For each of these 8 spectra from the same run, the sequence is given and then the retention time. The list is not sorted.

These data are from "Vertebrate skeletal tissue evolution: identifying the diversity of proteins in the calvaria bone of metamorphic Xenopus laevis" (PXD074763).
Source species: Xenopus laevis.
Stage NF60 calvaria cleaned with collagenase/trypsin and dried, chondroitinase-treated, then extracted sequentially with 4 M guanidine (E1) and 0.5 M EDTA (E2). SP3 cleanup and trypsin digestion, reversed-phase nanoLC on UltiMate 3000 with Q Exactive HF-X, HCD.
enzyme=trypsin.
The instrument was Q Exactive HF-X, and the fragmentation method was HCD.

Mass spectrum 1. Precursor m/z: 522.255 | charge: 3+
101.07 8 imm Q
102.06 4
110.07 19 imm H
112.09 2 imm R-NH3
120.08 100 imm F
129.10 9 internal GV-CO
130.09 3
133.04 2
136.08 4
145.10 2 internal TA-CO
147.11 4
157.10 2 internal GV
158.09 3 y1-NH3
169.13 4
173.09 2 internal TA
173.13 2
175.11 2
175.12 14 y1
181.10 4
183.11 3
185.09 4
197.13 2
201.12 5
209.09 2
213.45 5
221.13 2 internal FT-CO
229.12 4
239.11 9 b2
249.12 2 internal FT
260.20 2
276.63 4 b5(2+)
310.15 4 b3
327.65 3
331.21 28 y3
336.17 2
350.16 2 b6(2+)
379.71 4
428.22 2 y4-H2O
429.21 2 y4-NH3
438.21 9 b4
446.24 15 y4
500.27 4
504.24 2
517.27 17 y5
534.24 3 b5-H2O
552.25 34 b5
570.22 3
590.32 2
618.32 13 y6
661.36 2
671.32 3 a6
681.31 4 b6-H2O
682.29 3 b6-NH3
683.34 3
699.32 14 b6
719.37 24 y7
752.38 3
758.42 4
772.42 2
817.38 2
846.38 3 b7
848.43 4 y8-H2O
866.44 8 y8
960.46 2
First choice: HTAQNFFTTAN(deam)GVR
Certainty: 99%
Could also be: n/a
tR = 25.9 min

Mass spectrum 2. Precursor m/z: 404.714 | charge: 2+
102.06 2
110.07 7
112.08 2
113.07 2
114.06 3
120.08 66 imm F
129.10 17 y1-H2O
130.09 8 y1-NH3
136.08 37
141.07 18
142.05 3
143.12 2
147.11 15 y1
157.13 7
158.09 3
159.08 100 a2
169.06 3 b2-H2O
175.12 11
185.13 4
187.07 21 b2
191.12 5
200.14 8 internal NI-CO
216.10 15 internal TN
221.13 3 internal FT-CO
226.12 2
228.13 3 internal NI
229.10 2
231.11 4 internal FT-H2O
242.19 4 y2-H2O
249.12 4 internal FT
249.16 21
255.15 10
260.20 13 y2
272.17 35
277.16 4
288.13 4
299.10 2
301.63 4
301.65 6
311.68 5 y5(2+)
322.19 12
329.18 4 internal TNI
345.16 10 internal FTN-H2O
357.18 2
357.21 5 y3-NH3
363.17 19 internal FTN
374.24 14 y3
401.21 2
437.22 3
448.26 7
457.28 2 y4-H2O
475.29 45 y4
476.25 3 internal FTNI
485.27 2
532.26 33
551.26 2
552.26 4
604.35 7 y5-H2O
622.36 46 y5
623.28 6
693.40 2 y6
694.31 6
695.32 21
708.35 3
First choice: DAFTNIK
Certainty: 99%
Could also be: n/a
tR = 22.1 min

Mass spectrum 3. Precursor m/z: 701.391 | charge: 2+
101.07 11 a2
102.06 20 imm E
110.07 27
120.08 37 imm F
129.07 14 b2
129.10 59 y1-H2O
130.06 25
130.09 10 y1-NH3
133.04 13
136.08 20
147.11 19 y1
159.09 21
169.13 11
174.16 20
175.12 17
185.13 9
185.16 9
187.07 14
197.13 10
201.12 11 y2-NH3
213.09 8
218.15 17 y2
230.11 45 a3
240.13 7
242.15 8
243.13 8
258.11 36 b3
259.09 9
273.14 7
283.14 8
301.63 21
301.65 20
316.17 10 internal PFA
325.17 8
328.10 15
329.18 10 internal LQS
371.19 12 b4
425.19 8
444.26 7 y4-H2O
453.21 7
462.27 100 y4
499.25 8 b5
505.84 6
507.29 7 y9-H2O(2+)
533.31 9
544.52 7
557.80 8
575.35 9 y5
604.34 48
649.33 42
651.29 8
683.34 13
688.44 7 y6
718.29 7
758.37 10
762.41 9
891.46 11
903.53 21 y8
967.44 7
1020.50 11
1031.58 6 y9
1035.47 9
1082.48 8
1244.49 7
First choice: AGELQSQLIPFAK
Certainty: 99%
Could also be: n/a
tR = 43.5 min

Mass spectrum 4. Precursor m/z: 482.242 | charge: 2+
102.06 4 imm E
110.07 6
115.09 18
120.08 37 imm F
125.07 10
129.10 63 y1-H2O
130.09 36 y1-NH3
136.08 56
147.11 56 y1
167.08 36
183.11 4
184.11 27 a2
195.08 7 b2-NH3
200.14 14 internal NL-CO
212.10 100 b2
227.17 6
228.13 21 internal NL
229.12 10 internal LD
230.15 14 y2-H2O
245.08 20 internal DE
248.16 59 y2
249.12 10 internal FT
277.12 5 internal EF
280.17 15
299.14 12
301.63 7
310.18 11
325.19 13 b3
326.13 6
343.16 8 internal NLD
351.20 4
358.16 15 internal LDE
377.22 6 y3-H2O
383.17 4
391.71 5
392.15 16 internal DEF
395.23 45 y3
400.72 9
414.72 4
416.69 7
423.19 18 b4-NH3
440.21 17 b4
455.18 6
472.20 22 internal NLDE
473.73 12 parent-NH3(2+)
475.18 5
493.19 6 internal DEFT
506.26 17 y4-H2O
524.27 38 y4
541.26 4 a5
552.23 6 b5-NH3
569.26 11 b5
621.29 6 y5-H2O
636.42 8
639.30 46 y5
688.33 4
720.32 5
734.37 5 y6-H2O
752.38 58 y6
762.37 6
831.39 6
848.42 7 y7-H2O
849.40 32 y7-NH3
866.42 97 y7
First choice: PNLDEFTK
Certainty: 99%
Could also be: n/a
tR = 37.9 min

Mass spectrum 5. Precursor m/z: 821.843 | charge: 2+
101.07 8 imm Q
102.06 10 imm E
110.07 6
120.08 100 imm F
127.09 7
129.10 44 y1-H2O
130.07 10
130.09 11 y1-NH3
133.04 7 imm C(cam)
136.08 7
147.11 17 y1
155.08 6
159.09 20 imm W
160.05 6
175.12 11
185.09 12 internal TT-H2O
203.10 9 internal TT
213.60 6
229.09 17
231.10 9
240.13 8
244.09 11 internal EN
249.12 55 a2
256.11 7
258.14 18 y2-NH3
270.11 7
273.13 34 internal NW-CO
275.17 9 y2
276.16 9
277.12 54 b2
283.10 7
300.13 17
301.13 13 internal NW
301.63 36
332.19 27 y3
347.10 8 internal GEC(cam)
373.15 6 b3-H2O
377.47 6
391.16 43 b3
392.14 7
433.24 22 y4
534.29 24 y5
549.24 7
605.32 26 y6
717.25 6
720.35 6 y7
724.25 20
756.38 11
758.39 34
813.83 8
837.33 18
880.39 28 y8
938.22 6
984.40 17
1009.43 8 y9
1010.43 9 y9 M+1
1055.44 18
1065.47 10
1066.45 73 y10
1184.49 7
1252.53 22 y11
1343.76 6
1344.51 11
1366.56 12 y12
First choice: FENWGEC(cam)N(deam)ATTGQK
Certainty: 99%
Could also be: n/a
tR = 26.7 min

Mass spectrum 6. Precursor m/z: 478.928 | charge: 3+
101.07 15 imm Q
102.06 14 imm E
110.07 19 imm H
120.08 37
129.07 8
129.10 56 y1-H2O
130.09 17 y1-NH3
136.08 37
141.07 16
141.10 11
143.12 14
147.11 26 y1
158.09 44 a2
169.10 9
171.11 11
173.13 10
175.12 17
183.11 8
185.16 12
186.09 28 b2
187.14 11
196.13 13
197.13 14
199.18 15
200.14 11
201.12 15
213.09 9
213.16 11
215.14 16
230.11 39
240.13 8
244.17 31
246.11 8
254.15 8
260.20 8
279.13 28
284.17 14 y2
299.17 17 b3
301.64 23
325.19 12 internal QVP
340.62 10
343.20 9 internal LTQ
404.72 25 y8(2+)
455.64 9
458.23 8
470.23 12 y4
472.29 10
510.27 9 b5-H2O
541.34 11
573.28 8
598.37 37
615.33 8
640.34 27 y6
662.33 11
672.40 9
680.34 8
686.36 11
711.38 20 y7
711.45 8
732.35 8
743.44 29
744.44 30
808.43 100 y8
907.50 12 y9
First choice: NALTQVPAGLGEHK
Certainty: 99%
Could also be: n/a
tR = 25.3 min

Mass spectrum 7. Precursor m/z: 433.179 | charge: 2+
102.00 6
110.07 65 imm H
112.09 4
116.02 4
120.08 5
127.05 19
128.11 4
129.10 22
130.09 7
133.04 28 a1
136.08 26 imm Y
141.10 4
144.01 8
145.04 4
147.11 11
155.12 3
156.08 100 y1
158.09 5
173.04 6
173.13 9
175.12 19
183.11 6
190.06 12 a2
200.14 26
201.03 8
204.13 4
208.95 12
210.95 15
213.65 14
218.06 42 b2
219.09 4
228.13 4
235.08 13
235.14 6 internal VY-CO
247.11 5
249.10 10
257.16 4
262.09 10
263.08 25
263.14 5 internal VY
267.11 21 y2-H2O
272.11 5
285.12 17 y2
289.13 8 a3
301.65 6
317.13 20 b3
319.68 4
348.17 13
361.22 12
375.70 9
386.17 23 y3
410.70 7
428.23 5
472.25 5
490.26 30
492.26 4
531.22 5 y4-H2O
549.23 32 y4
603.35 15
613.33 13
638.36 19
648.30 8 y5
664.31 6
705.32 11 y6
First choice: C(cam)GVYTEH
Certainty: 99%
Could also be: n/a
tR = 14.0 min

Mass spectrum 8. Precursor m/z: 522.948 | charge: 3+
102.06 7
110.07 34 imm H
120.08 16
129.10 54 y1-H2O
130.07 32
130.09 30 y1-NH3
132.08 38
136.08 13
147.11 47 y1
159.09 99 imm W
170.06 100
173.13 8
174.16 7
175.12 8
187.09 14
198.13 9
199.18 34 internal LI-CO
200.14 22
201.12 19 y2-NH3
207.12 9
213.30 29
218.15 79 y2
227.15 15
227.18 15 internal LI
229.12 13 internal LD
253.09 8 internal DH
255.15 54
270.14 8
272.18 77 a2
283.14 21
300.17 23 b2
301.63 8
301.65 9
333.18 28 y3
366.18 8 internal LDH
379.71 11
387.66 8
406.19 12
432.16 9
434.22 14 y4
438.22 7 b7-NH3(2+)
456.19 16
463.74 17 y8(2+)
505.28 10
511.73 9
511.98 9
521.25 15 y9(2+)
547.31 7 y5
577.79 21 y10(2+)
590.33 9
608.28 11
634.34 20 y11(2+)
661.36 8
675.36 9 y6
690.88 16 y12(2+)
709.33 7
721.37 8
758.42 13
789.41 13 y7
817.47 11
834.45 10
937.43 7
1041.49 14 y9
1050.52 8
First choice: WLILDHNQLTN(deam)AK
Certainty: 99%
Could also be: n/a
tR = 39.3 min